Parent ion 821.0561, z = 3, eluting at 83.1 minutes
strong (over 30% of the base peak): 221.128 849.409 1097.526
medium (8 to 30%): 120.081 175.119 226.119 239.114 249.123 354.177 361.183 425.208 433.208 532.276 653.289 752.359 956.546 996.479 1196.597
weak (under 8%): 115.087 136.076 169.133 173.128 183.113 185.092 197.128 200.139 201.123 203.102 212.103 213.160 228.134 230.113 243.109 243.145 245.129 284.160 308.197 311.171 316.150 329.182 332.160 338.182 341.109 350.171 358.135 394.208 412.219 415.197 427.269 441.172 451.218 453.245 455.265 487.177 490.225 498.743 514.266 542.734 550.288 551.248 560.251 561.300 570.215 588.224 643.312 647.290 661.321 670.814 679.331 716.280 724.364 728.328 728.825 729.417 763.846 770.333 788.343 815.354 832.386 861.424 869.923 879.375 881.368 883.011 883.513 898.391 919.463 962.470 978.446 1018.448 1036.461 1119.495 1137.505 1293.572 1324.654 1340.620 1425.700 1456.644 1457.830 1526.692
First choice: TFTTVEDNQTQVTFPVYEGER
Chance of being right: 0.99
Not ruled out: none in contention
Monoisotopic mass: 2460.1445 Da | Error: +0.8 ppm | Matched intensity: 71% | Protein match: non-chaperonin molecular chaperone ATPase (A0A0F7ST05) | Location: 431-451 | Measured neutral mass: 2460.146 Da | Order taken from the database: T1-F2, D7-Q9, G19-E20
What each peak is: 120.081 is imm(F), 136.076 is imm(Y), 169.133 is int. PV-CO, 173.128 is int. TV-CO, 175.119 is y1, 183.113 is int. TV-H2O, 185.092 is int. TT-H2O, 197.128 is int. PV, 200.139 is int. QV-CO, 201.123 is int. TV, 203.102 is int. TT, 212.103 is int. QT-H2O, 221.128 is a2, 228.134 is int. QV, 230.113 is int. QT, 243.109 is int. NQ, 245.129 is int. FP, 249.123 is b2, 311.171 is int. TQV-H2O, 329.182 is int. TQV, 332.160 is b3-H2O, 350.171 is b3, 358.135 is int. DNQ, 361.183 is y3, 425.208 is y7^2, 433.208 is b4-H2O, 451.218 is b4, 487.177 is int. EDNQ, 490.225 is y4, 498.743 is y8^2, 532.276 is b5-H2O, 550.288 is b5, 653.289 is y5, 661.321 is b6-H2O, 679.331 is b6, 752.359 is y6, 832.386 is y7-NH3, 849.409 is y7, 996.479 is y8, 1018.448 is b9-H2O, 1036.461 is b9, 1097.526 is y9, 1119.495 is b10-H2O, 1137.505 is b10, 1196.597 is y10, 1324.654 is y11, 1425.700 is y12
Probable co-eluting peptide: THVYKPKPLPPAQPPLFPQQVVLADGSSFTHYTTSPR, charge 5, m/z 821.24; its peaks: 239.114 is b2, 338.182 is b3, 561.300 is y5, 724.364 is y6, 861.424 is y7, 962.470 is y8, 1340.620 is y12, 1457.830 is b13, 1526.692 is y14

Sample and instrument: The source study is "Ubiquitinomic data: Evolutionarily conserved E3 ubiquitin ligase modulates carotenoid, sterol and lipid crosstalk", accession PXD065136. Biological source: Phaffia rhodozyma. The sample: strain: CBS 6938; material: cells; time: 12 h culture; extract: K-ε-GG ubiquitin remnant peptide enrichment. For digestion, trypsin was used. The measurements used Q Exactive HF-X as the mass spectrometer and HCD for fragmentation.